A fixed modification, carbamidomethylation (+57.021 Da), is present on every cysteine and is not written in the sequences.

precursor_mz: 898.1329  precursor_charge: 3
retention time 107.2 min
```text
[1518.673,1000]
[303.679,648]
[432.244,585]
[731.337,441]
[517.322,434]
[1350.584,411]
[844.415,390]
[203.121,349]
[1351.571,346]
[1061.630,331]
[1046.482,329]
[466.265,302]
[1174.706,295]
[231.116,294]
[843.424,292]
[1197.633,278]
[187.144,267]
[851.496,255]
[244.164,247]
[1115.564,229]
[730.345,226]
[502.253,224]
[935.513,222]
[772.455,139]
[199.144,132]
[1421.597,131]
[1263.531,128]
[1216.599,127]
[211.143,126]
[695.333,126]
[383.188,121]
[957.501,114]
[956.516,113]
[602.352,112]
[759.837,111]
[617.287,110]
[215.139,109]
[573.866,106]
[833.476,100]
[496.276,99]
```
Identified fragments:
695.333,y(6)+
1046.482,y(9)+
1263.531,y(11)+
1350.584,y(12)+
1421.597,y(13)+
1518.673,y(14)+
759.837,y(14)++
211.143,b(2)+
496.276,b(5)+
851.496,b(8)+
1061.630,b(10)+
1174.706,b(11)+
833.476,b(8)-H2O+
466.265,b(9)-NH3++
383.188,int. PGLD
Proposed peptide: LPGLDLKNPIIPASGCFGFGQEYAK [90%]
Formula: C124H190N30O35S | Error: +1.4 ppm | Matched intensity: 37% | Bonds covered: 10 of 24 | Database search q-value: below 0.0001 | Protein match: Dihydroorotate dehydrogenase (pyrDB, Q8DTV0) | Order not shown by the fragments: L1-P2, G3-D5, L6-N8, P9-I10, G15-C16, F17-F19, G20-K25

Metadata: The biological source of the sample is Streptococcus mutans serotype C. The sample: material: cytoplasmic membrane; medium: Terleckyj defined medium; genotype: wild type. The proteins had been digested by trypsin. The measurements were made on Q Exactive HF.